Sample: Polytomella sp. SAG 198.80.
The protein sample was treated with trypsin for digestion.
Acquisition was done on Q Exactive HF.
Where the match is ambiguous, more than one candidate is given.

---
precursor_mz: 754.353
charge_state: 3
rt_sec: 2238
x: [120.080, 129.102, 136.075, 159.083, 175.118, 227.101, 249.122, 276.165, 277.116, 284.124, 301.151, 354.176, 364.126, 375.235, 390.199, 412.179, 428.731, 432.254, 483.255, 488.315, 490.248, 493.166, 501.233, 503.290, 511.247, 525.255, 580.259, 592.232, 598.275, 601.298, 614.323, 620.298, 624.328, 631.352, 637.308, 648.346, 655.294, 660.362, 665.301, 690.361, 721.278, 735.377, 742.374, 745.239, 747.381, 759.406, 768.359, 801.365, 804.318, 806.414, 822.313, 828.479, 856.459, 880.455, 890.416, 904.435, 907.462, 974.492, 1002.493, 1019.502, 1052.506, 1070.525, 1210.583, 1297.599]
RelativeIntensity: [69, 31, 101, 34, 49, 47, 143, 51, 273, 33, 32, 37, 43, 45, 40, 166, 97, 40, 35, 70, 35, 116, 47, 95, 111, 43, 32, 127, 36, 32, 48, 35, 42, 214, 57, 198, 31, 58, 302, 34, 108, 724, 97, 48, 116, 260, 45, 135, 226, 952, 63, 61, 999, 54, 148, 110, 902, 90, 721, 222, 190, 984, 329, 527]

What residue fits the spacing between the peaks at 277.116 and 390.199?
Measured gap 113.083 versus residue mass 113.084: a match to leucine or isoleucine (L/I).

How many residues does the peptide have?
Length: 20 residues.

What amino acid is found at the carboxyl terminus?
Residue: arginine (R).

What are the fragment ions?
ion	m/z
F immonium	120.080
Y immonium	136.075
y1	175.118
internal PE	227.101
a2	249.122
y2	276.165
b2	277.116
internal PEG	284.124
y3	375.235
b3	390.199
internal PEGQ	412.179
y4	488.315
internal PEGQV	511.247
internal PEGQVS	598.275
y5	648.346
y6	735.377
b7	801.365
y7	806.414
y8	907.462
y9-H2O	1052.506
y9	1070.525
y11-CH4SO	1210.583

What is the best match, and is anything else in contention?
FELPEGQVSGM[+15.9949]YTASC[+57.0215]LVTR
Posterior probability: 99%
Other possibilities: none in contention

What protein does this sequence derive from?
NADH-cytochrome b5 reductase (PPAR00522_LOCUS2090, A0A7S0ULK4, Polytomella parva), residues 64 to 83.

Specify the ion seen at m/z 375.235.
The annotation at m/z 375.235 is y3, which stands for the last 3 residues (VTR), charge 1+.

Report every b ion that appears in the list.
b2, b3 and b7.

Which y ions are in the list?
y1, y2, y3, y4, y5, y6, y7, y8 and y9.